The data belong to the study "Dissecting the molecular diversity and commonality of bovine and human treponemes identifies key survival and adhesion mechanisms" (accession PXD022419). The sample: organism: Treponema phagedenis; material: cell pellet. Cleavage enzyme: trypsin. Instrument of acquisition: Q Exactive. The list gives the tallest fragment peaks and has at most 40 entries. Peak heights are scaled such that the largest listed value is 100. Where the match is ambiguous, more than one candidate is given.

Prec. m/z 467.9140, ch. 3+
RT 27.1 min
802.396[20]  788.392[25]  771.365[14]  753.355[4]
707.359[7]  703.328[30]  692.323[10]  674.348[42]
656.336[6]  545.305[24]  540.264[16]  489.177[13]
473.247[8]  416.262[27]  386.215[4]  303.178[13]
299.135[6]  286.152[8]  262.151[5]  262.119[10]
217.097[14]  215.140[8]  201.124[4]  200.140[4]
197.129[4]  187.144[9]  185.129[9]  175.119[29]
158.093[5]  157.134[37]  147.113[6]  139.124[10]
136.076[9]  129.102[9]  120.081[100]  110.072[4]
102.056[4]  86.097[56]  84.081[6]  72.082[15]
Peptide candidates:
- AIASGTVVYGGNHR - highly likely, 90%
Molecular formula: C60H96N20O19
Calculated mass: 1400.7161 Da
Neutral mass: 1400.720 Da
Interpreted peaks:
802.396[20][y7]  788.392[25][?]  771.365[14][?]  753.355[4][?]
707.359[7][?]  703.328[30][y6]  692.323[10][?]  674.348[42][?]
656.336[6][?]  545.305[24][?]  540.264[16][y5]  489.177[13][?]
473.247[8][?]  416.262[27][?]  386.215[4][?]  303.178[13][?]
299.135[6][?]  286.152[8][?]  262.151[5][?]  262.119[10][?]
217.097[14][?]  215.140[8][?]  201.124[4][?]  200.140[4][?]
197.129[4][?]  187.144[9][?]  185.129[9][b2]  175.119[29][y1]
158.093[5][y1-NH3]  157.134[37][a2]  147.113[6][?]  139.124[10][?]
136.076[9][immonium Y]  129.102[9][?]  120.081[100][?]  110.072[4][immonium H]
102.056[4][?]  86.097[56][immonium L/I]  84.081[6][?]  72.082[15][immonium V]
Probably mixed in: FNEEIQR (2+, m/z 468.23): b2 262.12, y2 303.18, y3 416.26, y4 545.31, y5 674.35, y6 788.39